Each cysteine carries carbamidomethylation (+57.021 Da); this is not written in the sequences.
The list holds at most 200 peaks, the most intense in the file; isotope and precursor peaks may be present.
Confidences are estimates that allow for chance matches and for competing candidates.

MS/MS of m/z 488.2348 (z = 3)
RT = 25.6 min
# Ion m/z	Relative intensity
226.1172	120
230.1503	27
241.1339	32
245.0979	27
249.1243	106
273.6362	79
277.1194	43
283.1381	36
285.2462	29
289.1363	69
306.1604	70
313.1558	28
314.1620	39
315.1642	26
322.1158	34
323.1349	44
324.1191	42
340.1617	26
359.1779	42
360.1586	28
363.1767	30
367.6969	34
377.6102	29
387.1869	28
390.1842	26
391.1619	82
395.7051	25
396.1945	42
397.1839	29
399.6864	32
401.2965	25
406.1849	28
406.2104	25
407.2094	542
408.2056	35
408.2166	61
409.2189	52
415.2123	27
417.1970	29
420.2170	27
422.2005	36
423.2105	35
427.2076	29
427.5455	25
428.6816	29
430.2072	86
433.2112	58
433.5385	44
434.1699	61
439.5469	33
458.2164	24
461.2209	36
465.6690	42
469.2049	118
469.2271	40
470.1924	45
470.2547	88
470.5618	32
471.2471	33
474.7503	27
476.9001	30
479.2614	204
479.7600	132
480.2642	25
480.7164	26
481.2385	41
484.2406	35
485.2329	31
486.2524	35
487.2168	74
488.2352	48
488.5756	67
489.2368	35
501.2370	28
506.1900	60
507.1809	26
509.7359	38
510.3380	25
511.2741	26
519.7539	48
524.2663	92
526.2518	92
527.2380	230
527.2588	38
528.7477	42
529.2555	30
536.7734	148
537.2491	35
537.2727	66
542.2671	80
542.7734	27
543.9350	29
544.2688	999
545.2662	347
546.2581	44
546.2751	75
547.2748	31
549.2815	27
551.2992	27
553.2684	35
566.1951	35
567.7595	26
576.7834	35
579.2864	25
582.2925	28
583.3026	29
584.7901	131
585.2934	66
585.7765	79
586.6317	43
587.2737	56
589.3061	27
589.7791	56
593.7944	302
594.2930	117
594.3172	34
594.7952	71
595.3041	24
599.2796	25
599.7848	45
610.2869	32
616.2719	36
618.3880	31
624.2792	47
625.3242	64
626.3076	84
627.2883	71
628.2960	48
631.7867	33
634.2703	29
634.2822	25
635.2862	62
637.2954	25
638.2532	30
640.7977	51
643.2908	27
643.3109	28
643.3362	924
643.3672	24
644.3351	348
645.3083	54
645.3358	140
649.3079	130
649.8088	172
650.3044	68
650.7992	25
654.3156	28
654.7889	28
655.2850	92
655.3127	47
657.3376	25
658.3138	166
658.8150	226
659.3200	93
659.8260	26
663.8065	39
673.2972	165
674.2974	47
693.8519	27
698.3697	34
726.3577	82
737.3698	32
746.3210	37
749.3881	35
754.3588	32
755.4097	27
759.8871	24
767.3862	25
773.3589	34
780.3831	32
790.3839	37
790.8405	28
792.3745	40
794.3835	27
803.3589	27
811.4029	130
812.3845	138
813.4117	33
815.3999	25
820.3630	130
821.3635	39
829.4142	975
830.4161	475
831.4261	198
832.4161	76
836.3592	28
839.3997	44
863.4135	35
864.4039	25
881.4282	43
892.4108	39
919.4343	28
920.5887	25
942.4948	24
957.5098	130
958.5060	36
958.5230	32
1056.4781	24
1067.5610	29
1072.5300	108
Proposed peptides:
#1 FENDKWVHTMR (very high, 99%)
Modifications: none
Bonds covered: 9 of 10
Precursor neutral mass: 1461.683 Da
Order not fixed by the main ion series: M10-R11
Assignments:
- a2, 249.1243
- b2, 277.1194
- y2-NH3, 289.1363
- y2, 306.1604
- y3-NH3, 390.1842
- b3, 391.1619
- y6-H2O²⁺, 406.2104
- y3, 407.2094
- y3 13C, 408.2166
- y6²⁺, 415.2123
- int DKW, 430.2072
- int VHTM, 469.2271
- y7-H2O²⁺, 470.2547
- y7²⁺, 479.2614
- y7²⁺ 13C, 479.7600
- y7²⁺ 13C2, 480.2642
- int ENDK, 487.2168
- precursor³⁺, 488.2352
- b4, 506.1900
- int WVHT, 524.2663
- y4-H2O, 526.2518
- y4-NH3, 527.2380
- y4-H2O 13C, 527.2588
- b8²⁺, 528.7477
- y8²⁺, 536.7734
- y8²⁺ 13C, 537.2727
- y4, 544.2688
- y9-H2O²⁺, 584.7901
- y9-H2O²⁺ 13C, 585.2934
- y9²⁺, 593.7944
- y9²⁺ 13C, 594.2930
- y9²⁺ 13C2, 594.7952
- b5-H2O, 616.2719
- y5-H2O, 625.3242
- y5-NH3, 626.3076
- b5, 634.2822
- y5, 643.3362
- y5 13C, 644.3351
- y5 13C2, 645.3358
- y10-H2O²⁺, 649.3079
- y10-NH3²⁺, 649.8088
- y10-NH3²⁺ 13C, 650.3044
- y10²⁺, 658.3138
- y10²⁺ 13C, 658.8150
- y10²⁺ 13C2, 659.3200
- y10²⁺ 13C3, 659.8260
- a6, 792.3745
- y6-H2O, 811.4029
- y6-NH3, 812.3845
- b6, 820.3630
- b6 13C, 821.3635
- y6, 829.4142
- y6 13C, 830.4161
- y6 13C2, 831.4261
- b7, 919.4343
- y7, 957.5098
- y7 13C, 958.5060
- y8, 1072.5300

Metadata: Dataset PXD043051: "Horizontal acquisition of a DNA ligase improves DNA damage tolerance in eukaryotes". The biological material was derived from Adineta vaga. The digesting enzyme was trypsin. Run on timsTOF Pro.